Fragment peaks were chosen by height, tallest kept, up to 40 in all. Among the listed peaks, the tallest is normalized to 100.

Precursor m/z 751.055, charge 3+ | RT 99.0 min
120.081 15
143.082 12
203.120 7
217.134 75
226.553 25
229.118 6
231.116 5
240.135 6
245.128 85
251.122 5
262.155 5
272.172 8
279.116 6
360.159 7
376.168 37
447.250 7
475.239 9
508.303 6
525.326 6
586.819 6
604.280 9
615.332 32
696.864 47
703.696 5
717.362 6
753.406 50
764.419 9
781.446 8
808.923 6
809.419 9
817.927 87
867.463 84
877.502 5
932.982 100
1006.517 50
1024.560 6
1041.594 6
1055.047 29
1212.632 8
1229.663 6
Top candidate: AAPFMVELYGMFINAAPRPR
Certainty: 0.99
Alternative assignments: none close
Molecular formula: C104H159N27O25S2 | Explained intensity: 96% | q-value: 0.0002 | Species: Fervidobacterium gondwanense | Neutral mass: 2250.143 Da | Order not shown by the fragments: F12-I13, N14-A16, P17-R18, P19-R20
Matched peaks: 120.081 (imm F), 143.082 (b2), 203.120 (int. MV-CO), 217.134 (int. PF-CO), 229.118 (int. VE), 231.116 (int. MV), 240.135 (b3), 245.128 (int. PF), 251.122 (int. FM-CO), 272.172 (y2), 279.116 (int. FM), 360.159 (int. MVE), 376.168 (int. PFM), 475.239 (int. PFMV), 508.303 (y4-NH3), 525.326 (y4), 586.819 (y10^2), 604.280 (int. PFMVE), 615.332 (y11^2), 696.864 (y12^2), 703.696 (y18^3), 717.362 (int. PFMVEL), 753.406 (y13^2), 764.419 (y7-NH3), 781.446 (y7), 808.923 (y14-H2O^2), 809.419 (y14-NH3^2), 817.927 (y14^2), 867.463 (y15^2), 877.502 (y8-NH3), 932.982 (y16^2), 1006.517 (y17^2), 1024.560 (y9-NH3), 1041.594 (y9), 1055.047 (y18^2), 1212.632 (y11-NH3), 1229.663 (y11)

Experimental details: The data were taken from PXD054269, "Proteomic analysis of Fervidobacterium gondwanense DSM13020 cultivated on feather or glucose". The sample material stems from Fervidobacterium gondwanense DSM 13020. Enzymatic digestion was performed using trypsin. Which instrument? Orbitrap Exploris 480.